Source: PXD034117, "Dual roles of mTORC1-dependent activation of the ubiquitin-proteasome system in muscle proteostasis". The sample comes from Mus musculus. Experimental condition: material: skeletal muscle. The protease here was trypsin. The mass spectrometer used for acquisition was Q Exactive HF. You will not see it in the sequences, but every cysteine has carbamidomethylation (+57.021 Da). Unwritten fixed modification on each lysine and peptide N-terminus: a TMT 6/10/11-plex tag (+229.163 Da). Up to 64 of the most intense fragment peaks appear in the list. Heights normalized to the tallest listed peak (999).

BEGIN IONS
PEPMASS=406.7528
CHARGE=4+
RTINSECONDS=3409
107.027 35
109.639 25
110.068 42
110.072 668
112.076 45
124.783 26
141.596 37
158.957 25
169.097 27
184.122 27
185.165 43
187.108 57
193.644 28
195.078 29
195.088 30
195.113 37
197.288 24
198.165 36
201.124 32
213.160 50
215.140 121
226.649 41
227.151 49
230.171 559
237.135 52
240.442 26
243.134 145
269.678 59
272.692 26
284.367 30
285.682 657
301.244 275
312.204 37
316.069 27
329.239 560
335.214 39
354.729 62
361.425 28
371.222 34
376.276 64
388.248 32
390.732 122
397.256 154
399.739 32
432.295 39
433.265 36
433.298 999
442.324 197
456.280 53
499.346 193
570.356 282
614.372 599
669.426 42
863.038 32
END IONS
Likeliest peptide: VLGDVIEVHGK
Estimated confidence: 99%
Alternatives: -
PTMs: only the fixed ones
Molecular formula: C68[13C]8H128N16[15N]2O20
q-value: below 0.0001
Protein: Alpha-crystallin B chain (Cryab, P23927)
Residues whose order the peaks leave open: none
Fragment matches:
mz,ion
376.276,y1
433.298,y2
570.356,y3
285.682,y3++
669.426,y4
335.214,y4++
399.739,y5++
456.280,y6++
329.239,b1
442.324,b2
499.346,b3
614.372,b4
390.732,y5-H2O++
301.244,a1
185.165,internal VI-CO
195.088,internal HG
213.160,internal VI
215.140,internal IE-CO
237.135,internal VH
243.134,internal IE
110.072,imm. H
230.171,cleaved tag